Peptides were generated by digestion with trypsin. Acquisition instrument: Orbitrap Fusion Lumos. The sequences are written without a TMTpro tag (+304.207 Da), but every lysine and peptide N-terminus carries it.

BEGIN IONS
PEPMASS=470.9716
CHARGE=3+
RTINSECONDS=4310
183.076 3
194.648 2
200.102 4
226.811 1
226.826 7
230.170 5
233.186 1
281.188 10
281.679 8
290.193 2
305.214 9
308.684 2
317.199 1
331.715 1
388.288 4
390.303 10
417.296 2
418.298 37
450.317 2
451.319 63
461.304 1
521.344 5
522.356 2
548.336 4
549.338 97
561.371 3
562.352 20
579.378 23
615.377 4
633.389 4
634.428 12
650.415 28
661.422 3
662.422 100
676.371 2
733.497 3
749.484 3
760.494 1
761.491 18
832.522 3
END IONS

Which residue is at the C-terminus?
Lysine (K).

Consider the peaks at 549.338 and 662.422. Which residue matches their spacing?
Spacing 113.084 -> leucine or isoleucine (L/I), residue mass 113.084.

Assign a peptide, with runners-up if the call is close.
{"IMLVAQK": 0.99}

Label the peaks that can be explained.
451.319 y1+ +K
579.378 y2+ +Q
290.193 y2++
650.415 y3+ +A
749.484 y4+ +V
418.298 b1+ +I
549.338 b2+ +M
662.422 b3+ +L
761.491 b4+ +V
832.522 b5+ +A
561.371 y2-H2O+
562.352 y2-NH3+
281.679 y2-NH3++
633.389 y3-NH3+
317.199 y3-NH3++
390.303 a1+
521.344 a2+
634.428 a3+
733.497 a4+
200.102 internal AQ
305.214 tag ion

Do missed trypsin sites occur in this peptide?
There are none.

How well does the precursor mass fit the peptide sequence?
The calculated m/z is 470.9715, so the error is +0.3 ppm.

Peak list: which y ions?
y1, y2, y3 and y4.

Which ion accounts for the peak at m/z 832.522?
m/z 832.522 represents b5+, namely the first 5 residues (IMLVA), charge 1+.